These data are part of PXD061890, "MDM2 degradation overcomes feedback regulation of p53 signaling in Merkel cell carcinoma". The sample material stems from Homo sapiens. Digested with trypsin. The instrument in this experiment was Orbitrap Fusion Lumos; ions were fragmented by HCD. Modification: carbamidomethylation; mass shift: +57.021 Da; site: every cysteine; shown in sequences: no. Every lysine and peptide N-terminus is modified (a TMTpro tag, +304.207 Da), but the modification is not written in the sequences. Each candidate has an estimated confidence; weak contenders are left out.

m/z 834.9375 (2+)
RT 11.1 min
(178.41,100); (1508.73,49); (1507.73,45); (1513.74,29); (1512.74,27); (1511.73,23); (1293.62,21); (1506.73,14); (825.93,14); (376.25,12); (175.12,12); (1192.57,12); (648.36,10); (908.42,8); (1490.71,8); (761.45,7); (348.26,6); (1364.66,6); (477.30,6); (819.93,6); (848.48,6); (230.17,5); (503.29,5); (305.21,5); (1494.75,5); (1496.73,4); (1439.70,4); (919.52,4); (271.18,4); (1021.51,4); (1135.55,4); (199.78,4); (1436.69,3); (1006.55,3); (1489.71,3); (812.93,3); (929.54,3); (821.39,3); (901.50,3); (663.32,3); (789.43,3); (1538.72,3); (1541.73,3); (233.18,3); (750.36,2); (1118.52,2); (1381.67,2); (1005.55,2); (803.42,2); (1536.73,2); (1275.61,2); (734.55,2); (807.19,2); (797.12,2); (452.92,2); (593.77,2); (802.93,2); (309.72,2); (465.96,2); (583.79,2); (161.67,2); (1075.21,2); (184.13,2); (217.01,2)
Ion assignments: y1 +R (175.12); y5 (503.29); y6 +C (663.32); y7 +S (750.36); y8 +A (821.39); y9 +S (908.42); y10 +L (1021.51); y11 +N (1135.55); y12 +G (1192.57); y13 +T (1293.62); b1 +A (376.25); b2 +T (477.30); b4 +GN (648.36); b5 +L (761.45); b6 +S (848.48); b7 +A (919.52); b8 +S (1006.55); b12 (1381.67); b13 +L (1494.75); y2-NH3 (271.18); y11-NH3 (1118.52); y13-H2O (1275.61); b7-H2O (901.50); a1 (348.26); parent-H2O^2 (825.93); whole tag (305.21)
Proposed sequence: ATGNLSASCGSALR
Estimated probability: 99%
Mods: only the fixed ones
Precursor error: +1.1 ppm
Share of listed intensity explained: 30%
Protein match: RUN and FYVE domain-containing protein 1 (RUFY1, Q96T51)